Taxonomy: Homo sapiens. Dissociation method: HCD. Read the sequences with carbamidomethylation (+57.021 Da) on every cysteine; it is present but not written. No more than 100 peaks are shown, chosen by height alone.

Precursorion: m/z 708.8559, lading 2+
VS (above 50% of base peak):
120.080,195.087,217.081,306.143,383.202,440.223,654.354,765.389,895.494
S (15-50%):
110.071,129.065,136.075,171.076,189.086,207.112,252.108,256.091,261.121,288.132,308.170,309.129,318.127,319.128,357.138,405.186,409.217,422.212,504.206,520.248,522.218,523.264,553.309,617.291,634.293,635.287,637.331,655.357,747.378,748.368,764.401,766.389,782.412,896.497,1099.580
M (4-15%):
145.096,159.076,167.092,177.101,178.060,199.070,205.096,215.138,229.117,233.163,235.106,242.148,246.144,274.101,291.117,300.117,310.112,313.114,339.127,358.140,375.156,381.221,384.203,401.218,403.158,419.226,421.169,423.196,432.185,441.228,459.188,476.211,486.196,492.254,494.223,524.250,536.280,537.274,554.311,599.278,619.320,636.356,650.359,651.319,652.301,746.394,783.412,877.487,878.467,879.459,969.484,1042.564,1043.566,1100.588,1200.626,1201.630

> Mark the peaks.
110.07 (immonium H), 120.08 (immonium F), 159.08 (int TG), 167.09 (int GH-CO), 177.10 (int GF-CO), 189.09 (a2+), 195.09 (int GH), 199.07 (b2-H2O+), 205.10 (int GF), 215.14 (int TL), 217.08 (b2+), 229.12 (y2-NH3+), 242.15 (int LQ), 246.14 (y2+), 252.11 (int HN), 256.09 (int DTG-H2O), 274.10 (int DTG), 288.13 (int TGF-H2O), 300.12 (b3-H2O+), 306.14 (int TGF), 308.17 (int LGH), 309.13 (int GHN), 318.13 (b3+), 357.14 (b4-H2O+), 358.14 (b4-H2O+ iso1), 383.20 (y3+), 384.20 (y3+ iso1), 409.22 (int TLGH), 419.23 (int TGFL), 421.17 (int DTGF), 422.21 (y4-H2O+), 423.20 (y4-NH3+), 440.22 (y4+), 441.23 (y4+ iso1), 494.22 (a5+), 504.21 (b5-H2O+), 522.22 (b5+), 536.28 (y5-NH3+), 553.31 (y5+), 554.31 (y5+ iso1), 617.29 (b6-H2O+), 637.33 (y6-NH3+), 654.35 (y6+), 655.36 (y6+ iso1), 764.40 (y7-H2O+), 765.39 (y7-NH3+), 766.39 (y7-NH3+ iso1), 782.41 (y7+), 783.41 (y7+ iso1), 877.49 (y8-H2O+), 878.47 (y8-NH3+), 895.49 (y8+), 896.50 (y8+ iso1), 1042.56 (y9+), 1043.57 (y9+ iso1), 1099.58 (y10+), 1100.59 (y10+ iso1), 1200.63 (y11+), 1201.63 (y11+ iso1)

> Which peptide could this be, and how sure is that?
TDTGFLQTLGHNL (0.99)